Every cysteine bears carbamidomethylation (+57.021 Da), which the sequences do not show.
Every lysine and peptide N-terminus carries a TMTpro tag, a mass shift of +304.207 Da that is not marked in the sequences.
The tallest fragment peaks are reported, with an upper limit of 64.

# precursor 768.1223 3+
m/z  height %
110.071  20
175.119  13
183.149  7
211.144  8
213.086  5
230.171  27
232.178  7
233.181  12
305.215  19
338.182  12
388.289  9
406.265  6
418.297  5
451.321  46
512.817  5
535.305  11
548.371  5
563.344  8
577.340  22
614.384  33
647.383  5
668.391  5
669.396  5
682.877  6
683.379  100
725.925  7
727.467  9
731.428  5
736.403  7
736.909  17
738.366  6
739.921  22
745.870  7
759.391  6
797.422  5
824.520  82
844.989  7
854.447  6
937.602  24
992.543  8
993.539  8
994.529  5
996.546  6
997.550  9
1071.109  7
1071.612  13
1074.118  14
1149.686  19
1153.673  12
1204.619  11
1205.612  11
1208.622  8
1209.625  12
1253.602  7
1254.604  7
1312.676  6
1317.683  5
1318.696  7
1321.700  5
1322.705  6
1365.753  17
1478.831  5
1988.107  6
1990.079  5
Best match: TEGKEPDIPLYK (almost certain)
Elemental formula: C87[13C]21H175N17[15N]6O30
Precursor mass error: +2.1 ppm
Share of listed intensity explained: 55%
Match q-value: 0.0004
Taxon: Homo sapiens
Measured neutral mass: 2301.345 Da
Order not fixed by the main ion series: G3-K4, P6-D7
Assignments: int IP-CO 183.149 | int IP 211.144 | int PD 213.086 | whole tag 305.215 | b1 406.265 | y1 451.321 | b4(2+) 512.817 | b2 535.305 | b5(2+) 577.340 | y2 614.384 | b7(2+) 683.379 | y3 727.467 | b8(2+) 739.921 | y4 824.520 | b10(2+) 844.989 | y5 937.602 | y7 1149.686 | b5 1153.673 | b7 1365.753 | b8 1478.831

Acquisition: The sample was taken from Homo sapiens. Experimental condition: material: cells. Digestion protease: trypsin. MS2 fragmentation method: HCD.